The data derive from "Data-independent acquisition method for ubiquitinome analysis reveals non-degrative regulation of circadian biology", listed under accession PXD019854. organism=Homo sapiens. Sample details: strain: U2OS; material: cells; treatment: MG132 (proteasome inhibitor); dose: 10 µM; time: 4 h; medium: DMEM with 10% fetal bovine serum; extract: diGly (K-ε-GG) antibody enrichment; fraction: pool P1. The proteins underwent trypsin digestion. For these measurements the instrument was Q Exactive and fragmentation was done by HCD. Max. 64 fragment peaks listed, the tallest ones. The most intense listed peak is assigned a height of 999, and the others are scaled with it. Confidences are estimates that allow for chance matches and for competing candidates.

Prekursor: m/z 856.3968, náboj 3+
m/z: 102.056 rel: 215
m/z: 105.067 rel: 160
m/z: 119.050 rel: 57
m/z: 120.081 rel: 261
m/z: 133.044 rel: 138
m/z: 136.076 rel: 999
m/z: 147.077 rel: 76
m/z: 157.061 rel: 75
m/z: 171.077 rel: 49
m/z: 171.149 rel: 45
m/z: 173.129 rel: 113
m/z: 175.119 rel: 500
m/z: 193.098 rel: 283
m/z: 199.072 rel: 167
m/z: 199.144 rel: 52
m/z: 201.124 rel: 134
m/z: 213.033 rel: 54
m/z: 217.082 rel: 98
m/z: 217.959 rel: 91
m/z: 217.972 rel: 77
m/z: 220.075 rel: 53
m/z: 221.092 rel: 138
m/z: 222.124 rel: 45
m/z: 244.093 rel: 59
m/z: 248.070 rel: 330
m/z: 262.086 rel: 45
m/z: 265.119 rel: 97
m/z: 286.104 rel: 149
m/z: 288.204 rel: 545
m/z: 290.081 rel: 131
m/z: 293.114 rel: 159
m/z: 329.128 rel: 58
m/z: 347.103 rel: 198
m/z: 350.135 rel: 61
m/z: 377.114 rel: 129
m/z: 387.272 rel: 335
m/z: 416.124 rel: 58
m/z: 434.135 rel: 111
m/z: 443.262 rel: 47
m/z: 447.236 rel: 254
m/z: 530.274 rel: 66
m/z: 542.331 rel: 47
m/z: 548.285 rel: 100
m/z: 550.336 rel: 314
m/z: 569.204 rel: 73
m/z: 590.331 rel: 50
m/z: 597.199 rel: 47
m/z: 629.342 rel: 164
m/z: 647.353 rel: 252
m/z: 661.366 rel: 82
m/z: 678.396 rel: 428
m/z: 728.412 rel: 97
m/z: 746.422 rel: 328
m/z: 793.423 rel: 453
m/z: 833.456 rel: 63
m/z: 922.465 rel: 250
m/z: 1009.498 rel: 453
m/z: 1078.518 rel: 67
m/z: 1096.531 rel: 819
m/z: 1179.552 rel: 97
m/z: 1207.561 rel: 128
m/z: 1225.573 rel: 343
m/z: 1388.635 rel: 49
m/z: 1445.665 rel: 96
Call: FGK[GG]TVVSC[Carbamidomethyl]EGYESSEDQYVLR
How sure: high
Modifications: a diglycine remnant of ubiquitin on K3 and carbamidomethylation on C8 | Chemical formula: C110H167N29O40S | Calculated monoisotopic mass: 2566.1646 Da | Precursor error: +1.6 ppm | Bonds covered: 17 of 20 | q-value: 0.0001 | Protein: Store-operated calcium entry-associated regulatory factor (SARAF, Q96BY9) | Location: 107-127 | Taxon: Homo sapiens | Order not fixed by the main ion series: F1-K3, C8-E9
Peak labels: [(175.12, "y1"), (288.20, "y2"), (387.27, "y3"), (550.34, "y4"), (678.40, "y5"), (793.42, "y6"), (922.47, "y7"), (1009.50, "y8"), (1096.53, "y9"), (1225.57, "y10"), (1388.64, "y11"), (1445.67, "y12"), (447.24, "b3"), (548.29, "b4"), (647.35, "b5"), (746.42, "b6"), (833.46, "b7"), (1179.55, "b10"), (661.37, "y5-NH3"), (1078.52, "y9-H2O"), (1207.56, "y10-H2O"), (530.27, "b4-H2O"), (629.34, "b5-H2O"), (728.41, "b6-H2O"), (171.15, "internal VV-CO"), (173.13, "internal TV-CO"), (193.10, "internal GY-CO"), (199.07, "internal ES-H2O"), (199.14, "internal VV"), (201.12, "internal TV"), (217.08, "internal ES"), (220.08, "internal SC[Carbamidomethyl]-CO"), (221.09, "internal GY"), (244.09, "internal DQ"), (248.07, "internal SC[Carbamidomethyl]"), (262.09, "internal C[Carbamidomethyl]E-CO"), (265.12, "internal YE-CO"), (290.08, "internal C[Carbamidomethyl]E"), (293.11, "internal YE"), (347.10, "internal C[Carbamidomethyl]EG"), (350.14, "internal EGY"), (377.11, "internal SC[Carbamidomethyl]E"), (434.14, "internal SC[Carbamidomethyl]EG"), (443.26, "internal K[GG]TV"), (542.33, "internal K[GG]TVV"), (102.06, "imm E"), (120.08, "imm F"), (133.04, "imm C(cam)"), (136.08, "imm Y")]